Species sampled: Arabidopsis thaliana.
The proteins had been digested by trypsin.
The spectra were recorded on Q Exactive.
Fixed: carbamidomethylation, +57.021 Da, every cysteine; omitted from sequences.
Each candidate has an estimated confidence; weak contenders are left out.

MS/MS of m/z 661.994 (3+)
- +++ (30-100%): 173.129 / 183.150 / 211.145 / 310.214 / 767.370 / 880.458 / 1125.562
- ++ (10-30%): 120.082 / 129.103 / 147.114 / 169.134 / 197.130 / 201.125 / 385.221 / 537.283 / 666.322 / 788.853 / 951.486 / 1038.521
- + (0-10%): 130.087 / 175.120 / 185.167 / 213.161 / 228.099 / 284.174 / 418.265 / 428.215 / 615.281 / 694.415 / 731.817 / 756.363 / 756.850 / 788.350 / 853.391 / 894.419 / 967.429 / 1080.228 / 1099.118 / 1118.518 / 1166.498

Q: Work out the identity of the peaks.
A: y1 (147.114), y2 (284.174), y3 (385.221), y5 (615.281), y7 (853.391), y8 (967.429), y12++ (731.817), y13++ (788.350), y15++ (894.419), b2 (197.130), b3 (310.214), y1-H2O (129.103), y1-NH3 (130.087), a2 (169.134), immonium F (120.082)

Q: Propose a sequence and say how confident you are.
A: VPLVLM(ox)NSFNTHDDTHK
ID confidence: confident, 99%

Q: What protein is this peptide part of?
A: UTP--glucose-1-phosphate uridylyltransferase 2 (UGP2, Q9M9P3), residues 129 to 145 (shared; other genes: 3).

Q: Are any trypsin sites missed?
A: None were missed.